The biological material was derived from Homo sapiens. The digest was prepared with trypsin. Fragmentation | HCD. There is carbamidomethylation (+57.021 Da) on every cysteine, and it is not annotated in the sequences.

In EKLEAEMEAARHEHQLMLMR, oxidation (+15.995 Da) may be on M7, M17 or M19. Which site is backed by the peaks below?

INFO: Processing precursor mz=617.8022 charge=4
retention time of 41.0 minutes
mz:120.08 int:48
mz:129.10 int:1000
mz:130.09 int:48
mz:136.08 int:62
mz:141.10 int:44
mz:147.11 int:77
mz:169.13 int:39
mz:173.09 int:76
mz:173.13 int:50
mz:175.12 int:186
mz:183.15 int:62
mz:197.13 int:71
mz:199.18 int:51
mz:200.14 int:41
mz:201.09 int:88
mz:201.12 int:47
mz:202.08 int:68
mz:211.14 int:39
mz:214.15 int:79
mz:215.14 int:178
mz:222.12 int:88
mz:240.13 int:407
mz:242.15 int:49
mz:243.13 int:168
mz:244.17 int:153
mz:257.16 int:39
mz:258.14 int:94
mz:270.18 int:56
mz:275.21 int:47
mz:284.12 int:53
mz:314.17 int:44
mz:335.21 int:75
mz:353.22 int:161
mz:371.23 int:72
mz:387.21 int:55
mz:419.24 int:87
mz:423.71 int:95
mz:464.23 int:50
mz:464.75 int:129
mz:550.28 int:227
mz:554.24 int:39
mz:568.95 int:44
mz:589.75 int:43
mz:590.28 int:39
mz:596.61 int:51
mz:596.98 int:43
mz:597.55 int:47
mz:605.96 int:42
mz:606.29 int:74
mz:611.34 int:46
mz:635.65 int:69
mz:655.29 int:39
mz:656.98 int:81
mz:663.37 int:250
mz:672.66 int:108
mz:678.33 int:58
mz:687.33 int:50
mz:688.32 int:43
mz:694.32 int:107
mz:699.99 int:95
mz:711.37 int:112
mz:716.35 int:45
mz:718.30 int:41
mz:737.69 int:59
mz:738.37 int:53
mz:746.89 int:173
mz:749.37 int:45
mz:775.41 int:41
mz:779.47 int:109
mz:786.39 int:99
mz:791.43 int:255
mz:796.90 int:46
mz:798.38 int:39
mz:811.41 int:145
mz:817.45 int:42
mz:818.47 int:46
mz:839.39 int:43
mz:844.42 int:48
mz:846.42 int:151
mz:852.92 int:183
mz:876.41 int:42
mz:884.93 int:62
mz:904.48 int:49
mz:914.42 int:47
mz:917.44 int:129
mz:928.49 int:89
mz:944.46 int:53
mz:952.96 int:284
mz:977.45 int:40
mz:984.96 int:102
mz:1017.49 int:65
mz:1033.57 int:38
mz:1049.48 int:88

A modification at M7 accounts for y4 at 550.28, y5 at 663.37 and y6 at 791.43, whereas one at M17 does not. Judged by y4 at 550.28, y5 at 663.37 and y6 at 791.43, the fit is to M7 and not to M19. The location is M7: EKLEAEM(+15.99)EAARHEHQLMLMR.

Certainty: 0.99
Annotation: {"240.13": "b2-H2O", "952.96": "y16-CH4SO²⁺", "791.43": "y6", "663.37": "y5", "550.28": "y4", "175.12": "y1", "852.92": "y14-CH4SO²⁺", "746.89": "y12²⁺", "353.22": "b3-H2O", "811.41": "y13²⁺", "464.75": "y7²⁺", "711.37": "y11²⁺", "984.96": "y16²⁺", "699.99": "y17³⁺", "258.14": "b2", "928.49": "y7", "1049.48": "y17²⁺", "419.24": "y3", "656.98": "y16³⁺", "371.23": "b3", "1017.49": "y17-CH4SO²⁺", "884.93": "y14²⁺", "737.69": "y18³⁺", "738.37": "y12-NH3²⁺", "314.17": "LEA internal", "839.39": "b14²⁺", "876.41": "y14-NH3²⁺", "590.28": "y14³⁺"}